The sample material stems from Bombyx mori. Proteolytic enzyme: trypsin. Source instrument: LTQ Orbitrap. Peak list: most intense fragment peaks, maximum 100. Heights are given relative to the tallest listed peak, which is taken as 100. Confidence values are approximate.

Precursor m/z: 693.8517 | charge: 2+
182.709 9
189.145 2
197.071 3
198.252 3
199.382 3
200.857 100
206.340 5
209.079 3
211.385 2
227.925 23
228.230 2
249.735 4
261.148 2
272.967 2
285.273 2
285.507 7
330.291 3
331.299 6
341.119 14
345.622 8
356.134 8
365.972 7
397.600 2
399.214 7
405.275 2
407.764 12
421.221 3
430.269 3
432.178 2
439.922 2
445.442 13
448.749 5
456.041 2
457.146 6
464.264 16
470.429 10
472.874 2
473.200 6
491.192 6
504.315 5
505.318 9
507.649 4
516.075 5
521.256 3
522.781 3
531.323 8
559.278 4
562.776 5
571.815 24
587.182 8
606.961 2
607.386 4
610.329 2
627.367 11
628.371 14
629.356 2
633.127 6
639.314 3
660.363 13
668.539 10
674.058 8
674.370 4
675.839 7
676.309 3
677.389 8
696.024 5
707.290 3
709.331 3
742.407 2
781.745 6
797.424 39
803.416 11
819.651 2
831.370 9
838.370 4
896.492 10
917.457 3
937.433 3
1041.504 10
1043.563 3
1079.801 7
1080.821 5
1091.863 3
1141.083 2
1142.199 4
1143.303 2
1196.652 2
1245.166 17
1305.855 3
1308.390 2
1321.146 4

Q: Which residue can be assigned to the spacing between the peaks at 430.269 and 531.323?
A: Peak-to-peak difference 101.054; matches threonine (T), residue mass 101.048.

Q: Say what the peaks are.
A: y4 at 430.269; y5 at 531.323; y6 at 660.363; y7 at 797.424; y7^2+ at 399.214; y8 at 896.492; y8^2+ at 448.749; y9 at 1043.563; y10^2+ at 571.815; b4-H2O at 473.200; b6-H2O at 709.331; b7-H2O at 838.370

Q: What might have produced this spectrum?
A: EDVFVHQ[Deamidated]TAIAR
Reliability: near certain, 99%
Close rivals: n/a

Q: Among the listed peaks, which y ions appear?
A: y4, y5, y6, y7, y8, y9 and y10.